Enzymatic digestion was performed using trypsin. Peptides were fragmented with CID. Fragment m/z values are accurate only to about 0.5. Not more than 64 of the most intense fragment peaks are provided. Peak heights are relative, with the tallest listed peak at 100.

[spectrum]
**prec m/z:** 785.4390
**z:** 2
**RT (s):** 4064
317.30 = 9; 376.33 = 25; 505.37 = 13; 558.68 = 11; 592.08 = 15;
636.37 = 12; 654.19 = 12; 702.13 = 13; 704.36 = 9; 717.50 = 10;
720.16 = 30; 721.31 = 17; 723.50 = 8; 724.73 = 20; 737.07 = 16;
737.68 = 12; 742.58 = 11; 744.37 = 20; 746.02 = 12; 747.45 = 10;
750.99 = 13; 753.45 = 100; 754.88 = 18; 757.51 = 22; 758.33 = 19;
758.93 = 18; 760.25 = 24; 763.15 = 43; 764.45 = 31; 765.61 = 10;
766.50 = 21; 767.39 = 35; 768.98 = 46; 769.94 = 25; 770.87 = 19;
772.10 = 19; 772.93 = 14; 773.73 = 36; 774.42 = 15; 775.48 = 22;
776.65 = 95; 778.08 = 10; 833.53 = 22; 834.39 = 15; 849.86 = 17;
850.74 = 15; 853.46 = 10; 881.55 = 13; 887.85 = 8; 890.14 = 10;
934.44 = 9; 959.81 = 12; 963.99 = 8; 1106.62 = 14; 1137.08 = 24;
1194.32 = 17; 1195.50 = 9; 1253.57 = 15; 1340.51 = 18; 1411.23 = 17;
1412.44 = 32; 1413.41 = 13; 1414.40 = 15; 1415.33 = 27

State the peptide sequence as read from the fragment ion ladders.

The neutral mass of the precursor (m/z 785.4390, 2+) is 1568.863 Da.

y series (read from the C-terminus; start 19.018, water plus a proton):
y1 376.33: +357.31 = K(+229.16)
y2 505.37: +129.04 = E
y3 636.37: +131.00 = M
y4 737.68: +101.31 = T
y? 1106.62: +368.94 = an unassigned stretch
y? 1253.57: +146.95 = F
What is left from the last y ion to MH+: 316.30 = S with the terminal +229.16

b fragments, read from the N-terminus, starting with one proton (1.007):
b1 317.30: +316.29 = S with the terminal +229.16
b? 833.53: +516.23 = an unassigned stretch
b? 934.44: +100.91 = T
From the last b ion to the whole peptide (MH+, less water): 617.42 = an unassigned stretch

Putting the steps together: [+229.1629]-SF<368.94>TMEK[+229.1629]. This is not a full sequence.

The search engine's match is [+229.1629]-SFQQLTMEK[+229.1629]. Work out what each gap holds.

QQL weighs 369.201, for the gap of 368.94.
Its calculated mass is 1568.864 Da, and the precursor gives 1568.863.

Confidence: 0.99
Explained peaks: 376.33 (y1 +K[+229.1629]), 505.37 (y2 +E), 636.37 (y3 +M), 737.68 (y4 +T), 1106.62 (y7 +QQL), 1253.57 (y8 +F), 317.30 (b1 +[+229.1629]-S), 833.53 (b5), 934.44 (b6 +T), 776.65 (parent-H2O++), 834.39 (b5 isotope)